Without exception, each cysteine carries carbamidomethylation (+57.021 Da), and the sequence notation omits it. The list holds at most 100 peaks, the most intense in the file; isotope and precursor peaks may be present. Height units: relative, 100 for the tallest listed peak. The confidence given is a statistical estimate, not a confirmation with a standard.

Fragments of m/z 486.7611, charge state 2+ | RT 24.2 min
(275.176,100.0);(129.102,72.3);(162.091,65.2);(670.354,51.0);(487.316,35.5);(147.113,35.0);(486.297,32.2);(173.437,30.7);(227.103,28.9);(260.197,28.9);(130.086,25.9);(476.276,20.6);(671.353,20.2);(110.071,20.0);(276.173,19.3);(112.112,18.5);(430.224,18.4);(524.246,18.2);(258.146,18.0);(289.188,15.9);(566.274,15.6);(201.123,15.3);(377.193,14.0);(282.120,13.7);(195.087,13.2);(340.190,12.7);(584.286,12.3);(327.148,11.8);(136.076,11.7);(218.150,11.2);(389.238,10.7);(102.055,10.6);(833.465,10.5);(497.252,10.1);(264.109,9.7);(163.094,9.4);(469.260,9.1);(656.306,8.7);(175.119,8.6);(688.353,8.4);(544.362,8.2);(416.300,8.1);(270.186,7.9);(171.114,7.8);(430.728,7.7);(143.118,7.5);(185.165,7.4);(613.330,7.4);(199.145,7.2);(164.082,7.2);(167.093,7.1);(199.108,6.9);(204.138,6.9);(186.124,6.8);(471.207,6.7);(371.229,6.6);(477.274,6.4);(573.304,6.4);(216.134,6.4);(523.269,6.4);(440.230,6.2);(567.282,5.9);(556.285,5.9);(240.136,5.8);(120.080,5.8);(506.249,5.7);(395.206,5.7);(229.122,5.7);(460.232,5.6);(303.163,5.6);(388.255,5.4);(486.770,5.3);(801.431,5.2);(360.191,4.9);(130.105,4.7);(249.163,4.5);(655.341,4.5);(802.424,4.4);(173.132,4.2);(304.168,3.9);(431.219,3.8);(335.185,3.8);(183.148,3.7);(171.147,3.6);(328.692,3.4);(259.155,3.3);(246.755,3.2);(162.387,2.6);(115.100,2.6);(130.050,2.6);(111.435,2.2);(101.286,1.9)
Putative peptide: [Delta:H(2)C(2)]-LYGHSLEK
Chance of being right: 85%
Monoisotopic mass: 971.5076 Da; Mass error: +0.0 ppm; Cleavages seen: 5 of 7; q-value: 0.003; Taxon: Fusobacterium nucleatum
Fragment assignments: 102.06: immonium E, 110.07: immonium H, 112.11: a1, 129.10: y1-18, 130.09: y1-17, 130.11: y1-18 isotope, 136.08: immonium Y, 147.11: y1, 258.15: y2-18, 264.11: int GHS-18, 275.18: a2, 282.12: int GHS, 360.19: b3, 371.23: y3-18, 389.24: y3, 395.21: int GHSL, 476.28: y4, 497.25: b4, 556.29: a5, 566.27: b5-18, 567.28: b5-18 isotope, 584.29: b5, 613.33: y5, 670.35: y6, 671.35: y6 isotope

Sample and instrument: The sample was obtained from Fusobacterium nucleatum subsp. nucleatum ATCC 23726. Sample details: strain: ATCC 23726. Cleavage enzyme: trypsin. Fragmentation: HCD; instrument: Orbitrap Fusion.